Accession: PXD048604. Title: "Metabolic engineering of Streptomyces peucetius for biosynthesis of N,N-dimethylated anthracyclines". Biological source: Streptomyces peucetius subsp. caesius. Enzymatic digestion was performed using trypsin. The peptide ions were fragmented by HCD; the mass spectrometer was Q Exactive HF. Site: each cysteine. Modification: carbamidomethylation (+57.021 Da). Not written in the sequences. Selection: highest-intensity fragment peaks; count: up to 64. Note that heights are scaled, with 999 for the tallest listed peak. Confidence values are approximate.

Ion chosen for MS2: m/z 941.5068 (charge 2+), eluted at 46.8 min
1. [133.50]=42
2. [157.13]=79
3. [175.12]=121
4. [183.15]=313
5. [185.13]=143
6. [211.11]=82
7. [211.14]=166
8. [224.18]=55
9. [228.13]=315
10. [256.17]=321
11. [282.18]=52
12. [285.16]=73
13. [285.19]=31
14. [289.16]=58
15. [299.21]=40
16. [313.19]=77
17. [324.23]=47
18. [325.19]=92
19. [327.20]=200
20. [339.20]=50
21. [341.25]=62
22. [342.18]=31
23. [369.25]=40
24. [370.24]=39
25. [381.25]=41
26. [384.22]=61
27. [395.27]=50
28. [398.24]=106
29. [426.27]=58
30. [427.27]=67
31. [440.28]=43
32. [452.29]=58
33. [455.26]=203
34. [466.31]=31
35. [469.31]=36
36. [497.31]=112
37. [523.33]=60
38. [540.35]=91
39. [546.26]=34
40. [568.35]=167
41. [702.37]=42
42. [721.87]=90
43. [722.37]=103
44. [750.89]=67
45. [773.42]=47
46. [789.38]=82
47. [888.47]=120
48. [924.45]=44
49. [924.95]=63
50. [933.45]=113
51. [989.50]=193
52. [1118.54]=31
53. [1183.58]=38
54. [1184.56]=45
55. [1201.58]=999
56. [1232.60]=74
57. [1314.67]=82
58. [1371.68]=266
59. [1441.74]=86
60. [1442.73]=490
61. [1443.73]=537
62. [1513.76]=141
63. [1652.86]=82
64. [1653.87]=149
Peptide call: IAAIAAGLPDTVSGVQENR [very strong]
Chemical formula: C80H136N24O28 | Monoisotopic mass: 1880.9956 Da | Precursor error: +1.8 ppm | Intensity explained: 72% | Backbone bonds with an ion: 13 of 18 | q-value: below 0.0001 | Residues whose order the peaks leave open: I1-A2, P9-D10, S13-V15, Q16-E17
Ion assignments:
m/z 175.12: y1
m/z 289.16: y2
m/z 546.26: y4
m/z 789.38: y7
m/z 888.47: y8
m/z 989.50: y9
m/z 1201.58: y11
m/z 1314.67: y12
m/z 1371.68: y13
m/z 1442.73: y14
m/z 721.87: y14++
m/z 1513.76: y15
m/z 185.13: b2
m/z 256.17: b3
m/z 369.25: b4
m/z 440.28: b5
m/z 568.35: b7
m/z 1183.58: y11-H2O
m/z 1184.56: y11-NH3
m/z 157.13: a2
m/z 341.25: a4
m/z 540.35: a7
m/z 183.15: int(LP-CO)
m/z 211.14: int(LP)
m/z 228.13: int(VQ)
m/z 285.16: int(GVQ)
m/z 313.19: int(IAAG)
m/z 327.20: int(AAIA)
m/z 339.20: int(AGLP)
m/z 722.37: y14++ iso1
m/z 1443.73: y14 iso1